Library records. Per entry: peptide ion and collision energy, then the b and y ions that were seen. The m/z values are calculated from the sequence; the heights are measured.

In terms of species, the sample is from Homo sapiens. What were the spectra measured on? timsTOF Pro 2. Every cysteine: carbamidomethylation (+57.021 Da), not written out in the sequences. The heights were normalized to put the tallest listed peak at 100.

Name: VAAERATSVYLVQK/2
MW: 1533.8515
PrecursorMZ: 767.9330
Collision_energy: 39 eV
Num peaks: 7
487.324 100 y4
885.479 56 b9
1048.542 56 b10
1161.626 61 b11
1164.674 33 y10
1260.695 80 b12
1388.753 71 b13

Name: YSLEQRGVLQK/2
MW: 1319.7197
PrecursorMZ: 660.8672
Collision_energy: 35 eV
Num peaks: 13
275.171 43 y2
388.255 20 y3
493.229 45 b4
700.446 23 y6
777.389 40 b6
828.505 38 y7
834.410 4 b7
933.479 33 b8
957.548 18 y8
1046.563 100 b9
1070.632 28 y9
1157.664 26 y10
1174.621 24 b10

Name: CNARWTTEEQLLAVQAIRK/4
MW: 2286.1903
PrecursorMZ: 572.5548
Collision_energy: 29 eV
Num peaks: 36
275.081 35 b2
303.214 49 y2
346.118 31 b3
357.735 58 y6²⁺
393.253 95 y7²⁺
416.298 64 y3
445.701 45 b7²⁺
449.795 41 y8²⁺
487.335 76 y4
502.219 26 b4
506.337 46 y9²⁺
510.222 42 b8²⁺
570.367 43 y10²⁺
574.743 100 b9²⁺
615.394 77 y5
634.888 65 y11²⁺
638.772 62 b10²⁺
688.298 45 b5
695.314 34 b11²⁺
699.409 44 y12²⁺
714.462 52 y6
749.933 32 y13²⁺
751.856 13 b12²⁺
785.499 58 y7
787.375 36 b13²⁺
789.346 51 b6
800.457 36 y14²⁺
836.909 44 b14²⁺
890.394 17 b7
898.583 43 y8
1011.667 41 y9
1019.436 23 b8
1148.479 26 b9
1276.537 30 b10
1389.622 31 b11
1397.811 4 y12

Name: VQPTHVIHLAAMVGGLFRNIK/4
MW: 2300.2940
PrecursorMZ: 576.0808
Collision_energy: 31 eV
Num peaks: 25
325.187 65 b3
339.208 67 y5²⁺
388.227 76 b7²⁺
452.772 74 y8²⁺
502.306 24 y9²⁺
530.341 51 y4
548.817 72 b10²⁺
567.826 57 y10²⁺
638.863 88 y12²⁺
662.362 89 b6
677.409 81 y5
695.405 55 y13²⁺
756.411 33 b15²⁺
763.935 99 y14²⁺
820.477 76 y15²⁺
847.515 43 y7
870.011 48 y16²⁺
904.536 100 y8
912.505 13 b8
938.541 65 y17²⁺
989.064 37 y18²⁺
1003.605 56 y9
1134.645 30 y10
1205.682 40 y11
1276.719 44 y12

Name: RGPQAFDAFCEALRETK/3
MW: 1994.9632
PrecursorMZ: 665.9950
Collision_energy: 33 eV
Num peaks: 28
248.160 44 y2
267.156 70 y4²⁺
359.216 42 y6²⁺
377.203 45 y3
422.209 88 b8²⁺
423.738 78 y7²⁺
439.241 59 b4
495.743 57 b9²⁺
503.753 58 y8²⁺
510.278 100 b5
533.304 33 y4
577.287 34 y9²⁺
612.806 50 y10²⁺
646.388 24 y5
657.347 50 b6
717.425 65 y6
772.374 86 b7
843.401 96 y14²⁺
843.411 84 b8
846.468 34 y7
874.912 61 b15²⁺
925.436 50 b16²⁺
990.479 53 b9
1006.499 54 y8
1150.510 37 b10
1153.567 32 y9
1224.604 19 y10
1339.631 26 y11

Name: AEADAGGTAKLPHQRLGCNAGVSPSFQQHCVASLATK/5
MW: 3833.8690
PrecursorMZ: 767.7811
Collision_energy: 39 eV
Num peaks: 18
319.198 39 y3
387.151 44 b4
458.188 37 b5
493.758 43 y9²⁺
674.336 35 b14²⁺
695.351 35 y12²⁺
738.867 30 y13²⁺
744.316 32 b9
787.393 100 y14²⁺
830.909 40 y15²⁺
837.440 47 b17²⁺
849.450 35 y8
974.476 39 b19²⁺
985.495 22 b11
986.509 27 y9
1088.040 49 b22²⁺
1114.567 18 y10
1244.613 25 y23²⁺

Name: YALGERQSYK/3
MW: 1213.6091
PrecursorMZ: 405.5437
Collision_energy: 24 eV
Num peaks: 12
310.176 16 y2
397.208 19 y3
434.220 8 y7²⁺
490.762 100 y8²⁺
525.267 27 y4
526.280 25 y9²⁺
681.368 13 y5
690.357 17 b6
810.410 18 y6
867.432 11 y7
905.448 14 b8
980.516 8 y8

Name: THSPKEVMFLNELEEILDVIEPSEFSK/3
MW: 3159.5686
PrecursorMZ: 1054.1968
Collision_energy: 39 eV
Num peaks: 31
234.145 100 y2
381.213 51 y3
529.260 72 b9²⁺
551.294 44 b5
597.288 77 y5
694.341 77 y6
707.345 64 b12²⁺
763.887 58 b13²⁺
779.405 51 b7
823.383 34 y7
828.409 83 b14²⁺
892.930 72 b15²⁺
936.467 66 y8
949.472 60 b16²⁺
1006.014 7 b17²⁺
1035.536 40 y9
1052.538 64 y18²⁺
1063.527 50 b18²⁺
1113.062 47 b19²⁺
1150.563 28 y10
1169.604 66 b20²⁺
1170.598 17 b10
1234.125 45 b21²⁺
1263.647 27 y11
1326.167 28 b23²⁺
1369.696 52 y23²⁺
1376.731 33 y12
1390.689 30 b24²⁺
1505.773 19 y13
1507.739 54 b26²⁺
1634.816 67 y14

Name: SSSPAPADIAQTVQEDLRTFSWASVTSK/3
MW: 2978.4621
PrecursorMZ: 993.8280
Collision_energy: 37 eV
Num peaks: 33
359.156 22 b4
430.193 100 b5
521.293 8 y5
527.246 21 b6
592.330 26 y6
598.283 60 b7
691.875 19 y12²⁺
713.310 46 b8
749.388 27 y13²⁺
778.409 16 y7
826.394 16 b9
865.441 17 y8
877.939 44 y15²⁺
897.431 7 b10
927.473 14 y16²⁺
977.997 30 y17²⁺
1012.510 24 y9
1025.490 3 b11
1042.026 27 y18²⁺
1058.021 25 b20²⁺
1077.545 16 y19²⁺
1113.557 14 y10
1126.537 31 b12
1134.087 15 y20²⁺
1191.600 31 y21²⁺
1225.606 24 b13
1227.119 34 y22²⁺
1275.645 80 y23²⁺
1311.164 28 y24²⁺
1353.664 11 b14
1359.690 25 y25²⁺
1403.206 31 y26²⁺
1597.734 19 b16

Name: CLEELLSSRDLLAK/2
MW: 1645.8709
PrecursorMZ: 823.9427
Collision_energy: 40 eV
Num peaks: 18
274.122 65 b2
403.165 40 b3
444.318 62 y4
532.207 100 b4
559.345 80 y5
645.291 40 b5
758.375 50 b6
802.478 61 y7
845.407 62 b7
889.510 38 y8
1002.594 34 y9
1115.678 38 y10
1203.567 48 b10
1244.721 31 y11
1316.651 26 b11
1373.763 42 y12
1429.736 35 b12
1500.773 42 b13

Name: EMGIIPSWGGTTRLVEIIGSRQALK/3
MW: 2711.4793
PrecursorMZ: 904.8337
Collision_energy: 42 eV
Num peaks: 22
318.112 31 b3
431.196 24 b4
493.311 31 y9²⁺
544.280 30 b5
607.367 27 y11²⁺
728.365 20 b7
759.447 12 y7
799.922 22 b15²⁺
872.531 23 y8
900.029 34 y17²⁺
914.444 20 b8
977.527 21 b18²⁺
993.068 18 y18²⁺
1036.584 26 y19²⁺
1085.111 100 y20²⁺
1114.658 6 y10
1141.653 48 y21²⁺
1191.634 27 b22²⁺
1198.195 21 y22²⁺
1226.705 30 y23²⁺
1283.694 25 b24²⁺
1598.836 10 b15